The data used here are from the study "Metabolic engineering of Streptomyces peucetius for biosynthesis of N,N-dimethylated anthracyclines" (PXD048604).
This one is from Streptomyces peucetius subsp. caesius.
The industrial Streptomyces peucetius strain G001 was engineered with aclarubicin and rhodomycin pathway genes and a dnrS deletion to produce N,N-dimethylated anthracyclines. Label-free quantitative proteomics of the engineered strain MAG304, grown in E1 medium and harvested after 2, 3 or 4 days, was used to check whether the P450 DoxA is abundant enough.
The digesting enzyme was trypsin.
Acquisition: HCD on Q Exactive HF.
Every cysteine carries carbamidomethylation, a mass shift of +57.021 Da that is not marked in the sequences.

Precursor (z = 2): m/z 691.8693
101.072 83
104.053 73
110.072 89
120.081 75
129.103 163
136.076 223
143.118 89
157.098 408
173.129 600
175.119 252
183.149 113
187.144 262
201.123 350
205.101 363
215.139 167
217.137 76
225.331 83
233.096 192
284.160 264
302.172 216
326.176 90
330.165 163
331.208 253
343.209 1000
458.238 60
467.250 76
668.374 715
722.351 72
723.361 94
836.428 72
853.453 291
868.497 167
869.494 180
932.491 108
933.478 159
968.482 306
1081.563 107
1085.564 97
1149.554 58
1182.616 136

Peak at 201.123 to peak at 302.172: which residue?
Measured gap 101.049 versus residue mass 101.048: a match to threonine (T).

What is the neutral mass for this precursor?
The value is 1381.724 Da, the product of (m/z − 1.00728) and 2.

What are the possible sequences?
SITLDGQPLDPAR
Match confidence: 99%
Close rivals: nothing close

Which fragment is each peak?
| m/z | ion |
|---|---|
| 175.119 | y1 |
| 343.209 | y3 |
| 458.238 | y4 |
| 668.374 | y6 |
| 853.453 | y8 |
| 968.482 | y9 |
| 1081.563 | y10 |
| 1182.616 | y11 |
| 201.123 | b2 |
| 302.172 | b3 |
| 836.428 | y8-NH3 |
| 284.160 | b3-H2O |
| 173.129 | a2 |
| 187.144 | internal-IT-CO |
| 215.139 | internal-IT |
| 330.165 | internal-TLD |
| 101.072 | immonium Q |

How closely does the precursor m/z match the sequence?
Computed m/z 691.8673, giving +2.8 ppm error.

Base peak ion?
You are looking at y3 at m/z 343.209, which corresponds to the last 3 residues (PAR), charge 1+.